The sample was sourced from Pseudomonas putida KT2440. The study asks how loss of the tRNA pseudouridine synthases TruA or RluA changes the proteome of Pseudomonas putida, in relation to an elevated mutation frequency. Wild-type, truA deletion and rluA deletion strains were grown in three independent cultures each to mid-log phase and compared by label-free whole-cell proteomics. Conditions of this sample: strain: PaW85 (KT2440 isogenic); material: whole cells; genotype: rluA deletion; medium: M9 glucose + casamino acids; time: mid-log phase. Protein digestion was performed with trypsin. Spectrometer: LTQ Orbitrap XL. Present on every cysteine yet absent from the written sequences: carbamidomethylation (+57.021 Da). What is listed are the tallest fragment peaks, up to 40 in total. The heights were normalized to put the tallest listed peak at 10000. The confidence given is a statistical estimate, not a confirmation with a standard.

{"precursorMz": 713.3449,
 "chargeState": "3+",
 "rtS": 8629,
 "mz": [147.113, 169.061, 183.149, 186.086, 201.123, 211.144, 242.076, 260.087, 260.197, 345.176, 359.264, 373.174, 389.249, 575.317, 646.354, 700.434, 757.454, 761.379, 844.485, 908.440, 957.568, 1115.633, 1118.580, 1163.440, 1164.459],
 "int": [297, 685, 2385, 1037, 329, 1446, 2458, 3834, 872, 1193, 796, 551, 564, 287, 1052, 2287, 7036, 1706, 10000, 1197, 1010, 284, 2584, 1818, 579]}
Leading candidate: GSDLGGGCSTMGTLSGGGNIVIK
Confidence: 90%
Modifications: only the fixed ones
Elemental formula: C86H148N26O33S2
Share of listed intensity explained: 71%
Protein match: 2,3,4,5-tetrahydropyridine-2,6-dicarboxylate N-succinyltransferase (dapD, Q88MP1)
Protein positions: 233-255
Precursor neutral mass: 2137.013 Da
Interpreted peaks: y1+ 147.11, y2+ 260.20, y3+ 359.26, y7+ 700.43, y8+ 757.45, y9+ 844.49, y10+ 957.57, y12+ 1115.63, b3+ 260.09, b4+ 373.17, b3-H2O+ 242.08, b13-H2O+ 1163.44, a4+ 345.18, internal LS 201.12